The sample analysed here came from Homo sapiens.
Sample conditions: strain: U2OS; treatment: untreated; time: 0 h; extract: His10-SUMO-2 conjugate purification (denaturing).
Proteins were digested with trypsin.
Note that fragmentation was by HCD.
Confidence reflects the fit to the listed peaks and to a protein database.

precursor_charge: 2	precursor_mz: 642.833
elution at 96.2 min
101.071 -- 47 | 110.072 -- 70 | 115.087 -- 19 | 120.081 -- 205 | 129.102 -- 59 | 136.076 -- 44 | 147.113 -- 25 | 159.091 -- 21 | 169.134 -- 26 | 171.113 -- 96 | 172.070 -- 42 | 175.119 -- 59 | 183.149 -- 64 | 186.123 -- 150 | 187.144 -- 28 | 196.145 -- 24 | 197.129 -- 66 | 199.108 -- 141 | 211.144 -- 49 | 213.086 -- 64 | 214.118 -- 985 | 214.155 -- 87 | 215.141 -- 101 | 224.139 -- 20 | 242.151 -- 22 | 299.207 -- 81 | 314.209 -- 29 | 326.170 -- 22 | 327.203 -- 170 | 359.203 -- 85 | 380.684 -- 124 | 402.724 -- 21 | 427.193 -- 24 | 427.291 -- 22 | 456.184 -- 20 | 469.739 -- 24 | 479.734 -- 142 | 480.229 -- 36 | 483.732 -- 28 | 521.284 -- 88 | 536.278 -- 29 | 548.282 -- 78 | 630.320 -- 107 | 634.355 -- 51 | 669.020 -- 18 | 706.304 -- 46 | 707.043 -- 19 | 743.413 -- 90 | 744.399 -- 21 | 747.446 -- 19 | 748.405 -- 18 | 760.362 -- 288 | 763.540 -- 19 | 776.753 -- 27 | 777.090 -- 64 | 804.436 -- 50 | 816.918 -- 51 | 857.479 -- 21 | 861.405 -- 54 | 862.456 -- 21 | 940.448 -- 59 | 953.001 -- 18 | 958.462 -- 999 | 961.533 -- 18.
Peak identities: 120.081 immonium F; 171.113 int(PT-CO); 175.119 y1; 183.149 int(LP-CO); 186.123 a2; 199.108 int(PT); 211.144 int(LP); 213.086 int(PD); 214.118 b2; 299.207 a3; 327.203 b3; 380.684 y6 2+; 479.734 y8 2+; 536.278 y9 2+; 548.282 y4; 760.362 y6; 861.405 y7; 940.448 y8-H2O; 958.462 y8
Ranking:
1. [Carbamyl]-GLLPTPDEFPR (99%)
Mods: carbamylation on the N-terminus; Calculated monoisotopic mass: 1283.6510 Da; Explained intensity: 68%; Backbone bonds with an ion: 6 of 10; From protein: pre-mRNA 3' end processing protein WDR33 (WDR33, Q9C0J8); Residues: 1162-1172; Taxon: Homo sapiens; Stretches of unproven order: G1-L2, P6-D7, E8-P10